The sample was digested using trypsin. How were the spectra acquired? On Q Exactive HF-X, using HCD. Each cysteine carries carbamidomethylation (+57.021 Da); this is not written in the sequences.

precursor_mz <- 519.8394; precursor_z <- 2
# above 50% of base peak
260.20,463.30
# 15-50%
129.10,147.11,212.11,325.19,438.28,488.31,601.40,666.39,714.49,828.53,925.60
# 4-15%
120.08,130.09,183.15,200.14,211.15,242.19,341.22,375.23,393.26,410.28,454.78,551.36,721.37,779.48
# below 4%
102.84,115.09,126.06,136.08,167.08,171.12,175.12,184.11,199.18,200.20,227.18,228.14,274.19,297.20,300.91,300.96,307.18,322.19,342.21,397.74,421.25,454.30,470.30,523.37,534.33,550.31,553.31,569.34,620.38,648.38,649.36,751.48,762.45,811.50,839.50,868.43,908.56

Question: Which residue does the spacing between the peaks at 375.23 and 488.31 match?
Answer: The difference is 113.08, which corresponds to leucine or isoleucine (L/I), residue mass 113.08.

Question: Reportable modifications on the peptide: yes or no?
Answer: Nope.

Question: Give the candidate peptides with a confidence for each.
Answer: IPNLILDLK (prob. 99%)

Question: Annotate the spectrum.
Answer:
y(8)²⁺ 463.30
y(2) 260.20
y(7) 828.53
b(3) 325.19
internal PN 212.11
internal PNLILD 666.39
y(6) 714.49
y(5) 601.40
y(1) 147.11
y(4) 488.31
b(4) 438.28
y(1)-H2O 129.10
b(7) 779.48
a(2) 183.15
y(8)-NH3²⁺ 454.78
b(2) 211.15
y(3) 375.23
b(5) 551.36
a(4) 410.28
y(2)-H2O 242.19
y(1)-NH3 130.09
internal NLI 341.22
internal NL-CO 200.14
internal PN-CO 184.11
internal NL 228.14
a(5) 523.37
b(4)-NH3 421.25
internal ILD 342.21
y(7)-NH3 811.50
y(8)-H2O²⁺ 454.30
b(7)-NH3 762.45
b(5)-NH3 534.33
internal LI-CO 199.18
a(7) 751.48
a(3) 297.20
b(3)-H2O 307.18
internal LI 227.18
y(4)-H2O 470.30
y(8)-NH3 908.56

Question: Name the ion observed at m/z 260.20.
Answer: m/z 260.20: y(2), the last 2 residues (LK), charge 1+.